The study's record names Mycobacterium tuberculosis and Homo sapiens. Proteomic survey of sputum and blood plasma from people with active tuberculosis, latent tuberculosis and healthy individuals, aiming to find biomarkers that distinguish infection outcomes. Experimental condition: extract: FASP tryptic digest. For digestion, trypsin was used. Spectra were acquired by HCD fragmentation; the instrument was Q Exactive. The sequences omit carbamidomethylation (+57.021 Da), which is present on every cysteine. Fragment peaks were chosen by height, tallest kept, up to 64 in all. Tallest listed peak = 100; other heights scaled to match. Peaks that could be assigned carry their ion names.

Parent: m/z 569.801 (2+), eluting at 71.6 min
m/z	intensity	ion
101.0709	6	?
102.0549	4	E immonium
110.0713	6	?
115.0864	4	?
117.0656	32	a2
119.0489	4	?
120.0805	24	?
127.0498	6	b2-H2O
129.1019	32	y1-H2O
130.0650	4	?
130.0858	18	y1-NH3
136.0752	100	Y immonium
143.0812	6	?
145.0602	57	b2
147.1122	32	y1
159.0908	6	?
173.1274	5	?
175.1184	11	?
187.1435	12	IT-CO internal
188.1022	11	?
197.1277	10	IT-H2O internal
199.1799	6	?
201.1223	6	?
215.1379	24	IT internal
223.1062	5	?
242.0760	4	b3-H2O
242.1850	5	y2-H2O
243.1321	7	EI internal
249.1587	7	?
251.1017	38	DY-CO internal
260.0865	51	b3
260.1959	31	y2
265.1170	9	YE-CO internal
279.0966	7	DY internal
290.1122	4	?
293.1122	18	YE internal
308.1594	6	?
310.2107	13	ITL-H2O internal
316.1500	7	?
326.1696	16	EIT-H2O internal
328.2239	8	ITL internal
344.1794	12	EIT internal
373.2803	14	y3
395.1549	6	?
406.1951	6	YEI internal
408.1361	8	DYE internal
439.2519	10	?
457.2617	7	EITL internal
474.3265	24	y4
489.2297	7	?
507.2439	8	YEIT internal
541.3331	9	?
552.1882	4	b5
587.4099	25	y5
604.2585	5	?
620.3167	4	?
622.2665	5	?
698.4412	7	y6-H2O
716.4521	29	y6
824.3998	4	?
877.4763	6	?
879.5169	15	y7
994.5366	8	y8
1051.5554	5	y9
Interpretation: SGDYEITLLK
Assignment confidence: almost certain
Other contenders: -
Mods: none | Monoisotopic mass: 1137.5918 Da | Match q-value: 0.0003 | Species: Homo sapiens | Measured neutral mass: 1137.587 Da | Residues the ladder does not order: none